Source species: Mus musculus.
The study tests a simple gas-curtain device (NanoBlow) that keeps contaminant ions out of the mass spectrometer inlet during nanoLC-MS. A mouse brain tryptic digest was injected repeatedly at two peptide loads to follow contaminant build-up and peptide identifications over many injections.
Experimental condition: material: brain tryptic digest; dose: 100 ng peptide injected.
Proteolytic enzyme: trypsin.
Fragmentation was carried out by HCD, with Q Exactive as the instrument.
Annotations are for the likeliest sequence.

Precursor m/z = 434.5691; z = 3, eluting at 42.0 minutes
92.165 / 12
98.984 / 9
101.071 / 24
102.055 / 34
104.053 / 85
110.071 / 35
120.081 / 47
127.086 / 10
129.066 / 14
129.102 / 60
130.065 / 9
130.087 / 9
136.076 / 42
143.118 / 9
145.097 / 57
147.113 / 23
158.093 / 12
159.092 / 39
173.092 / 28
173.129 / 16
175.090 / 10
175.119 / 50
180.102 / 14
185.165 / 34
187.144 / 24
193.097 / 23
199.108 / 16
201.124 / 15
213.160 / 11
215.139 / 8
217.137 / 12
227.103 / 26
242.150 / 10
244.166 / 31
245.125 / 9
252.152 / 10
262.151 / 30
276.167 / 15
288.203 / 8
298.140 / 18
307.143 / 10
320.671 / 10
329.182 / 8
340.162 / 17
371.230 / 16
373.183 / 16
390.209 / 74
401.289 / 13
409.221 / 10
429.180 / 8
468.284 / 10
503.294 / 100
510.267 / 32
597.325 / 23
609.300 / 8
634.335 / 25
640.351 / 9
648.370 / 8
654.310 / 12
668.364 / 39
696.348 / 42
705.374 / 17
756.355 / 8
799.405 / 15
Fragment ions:
175.119	y1 +R
262.151	y2 +S
390.209	y3 +Q
503.294	y4 +L
252.152	y4++
634.335	y5 +M
705.374	y6 +A
371.230	b3 +KIE
468.284	b4 +P
597.325	b5 +E
668.364	b6 +A
799.405	b7 +M
158.093	y1-NH3
245.125	y2-NH3
373.183	y3-NH3
298.140	PEA internal
329.182	LQS internal
429.180	PEAM internal
101.071	imm. Q
102.055	imm. E
104.053	imm. M
First choice: KIEPEAMLQSR
Conf.: very strong
Chemical formula: C55H96N16O18S
Calculated mass: 1300.6809 Da
Precursor error: +3.5 ppm
Share of listed intensity explained: 42%
From protein: Band 4.1-like protein 1 (Epb41l1, Q9Z2H5)
Residues: 709-719
Order not fixed by the main ion series: K1-E3